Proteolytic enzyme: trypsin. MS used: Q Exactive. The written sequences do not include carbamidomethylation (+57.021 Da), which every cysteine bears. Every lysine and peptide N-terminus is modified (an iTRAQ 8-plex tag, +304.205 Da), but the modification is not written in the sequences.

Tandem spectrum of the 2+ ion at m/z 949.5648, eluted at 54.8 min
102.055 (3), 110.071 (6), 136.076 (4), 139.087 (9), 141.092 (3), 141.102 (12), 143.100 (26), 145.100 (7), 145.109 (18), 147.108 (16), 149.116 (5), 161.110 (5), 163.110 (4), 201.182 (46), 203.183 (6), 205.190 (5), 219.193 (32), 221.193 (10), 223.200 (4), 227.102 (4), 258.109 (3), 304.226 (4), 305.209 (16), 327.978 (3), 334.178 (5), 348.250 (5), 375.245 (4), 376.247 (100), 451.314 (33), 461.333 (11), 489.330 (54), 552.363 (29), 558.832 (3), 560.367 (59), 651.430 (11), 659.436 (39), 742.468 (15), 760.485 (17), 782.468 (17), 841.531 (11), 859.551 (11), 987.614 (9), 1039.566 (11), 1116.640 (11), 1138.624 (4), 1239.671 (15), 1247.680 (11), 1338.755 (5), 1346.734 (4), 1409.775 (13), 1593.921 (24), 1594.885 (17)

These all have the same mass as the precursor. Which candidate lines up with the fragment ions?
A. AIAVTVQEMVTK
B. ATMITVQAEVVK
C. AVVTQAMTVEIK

Result: A, AIAVTVQEMVTK. Totals of matched b and y ions: 18 for A, 2 for B and 2 for C.

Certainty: 99%
Fragment ions: b(1) at 376.247 | b(3) at 560.367 | b(2) at 489.330 | b(4) at 659.436 | y(1) at 451.314 | y(2) at 552.363 | b(5) at 760.485 | y(4) at 782.468 | cleaved tag at 305.209 | b(5)-H2O at 742.468 | y(8) at 1239.671 | y(10) at 1409.775 | a(2) at 461.333 | b(8) at 1116.640 | b(6)-H2O at 841.531 | b(9) at 1247.680 | y(3) at 651.430 | y(6) at 1039.566 | b(6) at 859.551 | b(7) at 987.614 | y(9) at 1338.755 | a(1) at 348.250 | b(10) at 1346.734 | y(7) at 1138.624 | QE internal at 258.109 | imm. E at 102.055